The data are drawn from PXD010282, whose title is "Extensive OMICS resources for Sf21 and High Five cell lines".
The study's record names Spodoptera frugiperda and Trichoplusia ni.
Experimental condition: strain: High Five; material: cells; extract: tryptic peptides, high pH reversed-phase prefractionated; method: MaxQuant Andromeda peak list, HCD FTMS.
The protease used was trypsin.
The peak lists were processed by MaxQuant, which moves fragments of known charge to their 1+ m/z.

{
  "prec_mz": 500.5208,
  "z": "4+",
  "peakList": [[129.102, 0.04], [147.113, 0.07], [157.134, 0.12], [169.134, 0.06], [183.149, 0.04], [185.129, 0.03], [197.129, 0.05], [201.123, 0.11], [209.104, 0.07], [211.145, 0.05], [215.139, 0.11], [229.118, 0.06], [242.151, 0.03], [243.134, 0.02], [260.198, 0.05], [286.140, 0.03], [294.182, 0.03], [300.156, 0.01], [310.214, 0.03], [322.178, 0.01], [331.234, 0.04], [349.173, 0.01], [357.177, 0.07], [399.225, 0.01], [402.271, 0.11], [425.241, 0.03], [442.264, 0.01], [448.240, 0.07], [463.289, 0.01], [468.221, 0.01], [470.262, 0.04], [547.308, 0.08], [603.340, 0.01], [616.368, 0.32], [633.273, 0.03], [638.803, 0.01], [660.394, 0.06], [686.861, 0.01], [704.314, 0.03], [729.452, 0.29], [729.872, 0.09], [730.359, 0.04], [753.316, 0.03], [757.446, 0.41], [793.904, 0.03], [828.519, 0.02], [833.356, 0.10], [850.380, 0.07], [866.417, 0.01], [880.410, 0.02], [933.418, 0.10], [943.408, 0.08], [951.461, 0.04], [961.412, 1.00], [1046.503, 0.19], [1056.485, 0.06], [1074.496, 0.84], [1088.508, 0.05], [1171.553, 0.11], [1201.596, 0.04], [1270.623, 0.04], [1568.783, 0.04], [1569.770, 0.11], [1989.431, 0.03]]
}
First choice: AHSAEHAEQLPVLDVAALK
Estimated confidence: very high, 99%
Modified residues: none | Formula: C88H143N25O28 | Precursor error: +0.3 ppm | Matched intensity: 74% | Cleavages seen: 13 of 18 | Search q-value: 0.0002 | Measured neutral mass: 1998.054 Da
Interpreted peaks: 129.102 = y1-18; 147.113 = y1; 157.134 = int(AL-28); 169.134 = int(PV-28); 183.149 = int(LP-28); 185.129 = int(AL); 197.129 = int(PV); 201.123 = int(LD-28); 209.104 = b2; 211.145 = int(LP); 229.118 = int(LD); 242.151 = int(QL); 260.198 = y2; 286.140 = int(DVA); 310.214 = int(LPV); 331.234 = y3; 357.177 = int(DVAA); 399.225 = int(LDVA); 402.271 = y4; 425.241 = int(PVLD); 463.289 = y9^2; 616.368 = y6; 633.273 = b6; 704.314 = b7; 729.452 = y7; 828.519 = y8; 833.356 = b8; 933.418 = a9; 943.408 = b9-18; 961.412 = b9; 1046.503 = a10; 1056.485 = b10-18; 1074.496 = b10; 1171.553 = b11; 1270.623 = b12